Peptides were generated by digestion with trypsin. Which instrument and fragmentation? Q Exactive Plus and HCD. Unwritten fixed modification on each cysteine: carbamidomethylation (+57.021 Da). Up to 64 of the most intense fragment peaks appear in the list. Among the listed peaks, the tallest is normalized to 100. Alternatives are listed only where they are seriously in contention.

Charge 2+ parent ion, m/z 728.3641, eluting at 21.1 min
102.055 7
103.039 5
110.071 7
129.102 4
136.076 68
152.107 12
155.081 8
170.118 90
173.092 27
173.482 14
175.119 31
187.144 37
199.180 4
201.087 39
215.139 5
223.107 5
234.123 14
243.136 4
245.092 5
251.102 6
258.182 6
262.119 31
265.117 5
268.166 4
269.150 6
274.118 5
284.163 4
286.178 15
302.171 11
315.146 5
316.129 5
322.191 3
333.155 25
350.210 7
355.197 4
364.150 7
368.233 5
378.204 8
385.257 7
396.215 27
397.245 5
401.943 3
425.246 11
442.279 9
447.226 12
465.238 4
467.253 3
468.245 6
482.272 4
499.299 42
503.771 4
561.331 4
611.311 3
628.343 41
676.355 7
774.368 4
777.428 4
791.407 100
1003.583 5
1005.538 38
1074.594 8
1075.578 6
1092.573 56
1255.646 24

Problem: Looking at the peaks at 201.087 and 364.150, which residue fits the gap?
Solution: Difference 163.063, in line with tyrosine (Y) (residue mass 163.063).

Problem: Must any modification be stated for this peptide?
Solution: Yes, the peptide bears hydroxyisobutyrylation on K5.

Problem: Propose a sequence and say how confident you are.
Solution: AEYSK(hib)YEGGPLR (90%)

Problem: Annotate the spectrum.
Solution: 102.055: immonium E | 136.076: immonium Y | 155.081: internal GP | 173.092: a2 | 175.119: y1 | 201.087: b2 | 223.107: internal YS-CO | 251.102: internal YS | 268.166: internal GPL | 284.163: internal SK(hib)-H2O | 302.171: internal SK(hib) | 350.210: internal K(hib)Y-CO | 364.150: b3 | 368.233: y3-NH3 | 378.204: internal K(hib)Y | 385.257: y3 | 442.279: y4 | 447.226: internal YSK(hib)-H2O | 465.238: internal YSK(hib) | 482.272: y5-NH3 | 499.299: y5 | 611.311: y6-NH3 | 628.343: y6 | 791.407: y7 | 1005.538: y8 | 1092.573: y9 | 1255.646: y10

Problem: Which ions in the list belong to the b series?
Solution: b2 and b3.

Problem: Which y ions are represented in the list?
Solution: y1, y3, y4, y5, y6, y7, y8, y9 and y10.

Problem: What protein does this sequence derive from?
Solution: Caskin-1 (Caskin1, Q6P9K8), residues 612 to 623.

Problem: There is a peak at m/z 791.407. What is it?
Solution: Assignment for m/z 791.407: y7, i.e. the last 7 residues (YEGGPLR), charge 1+.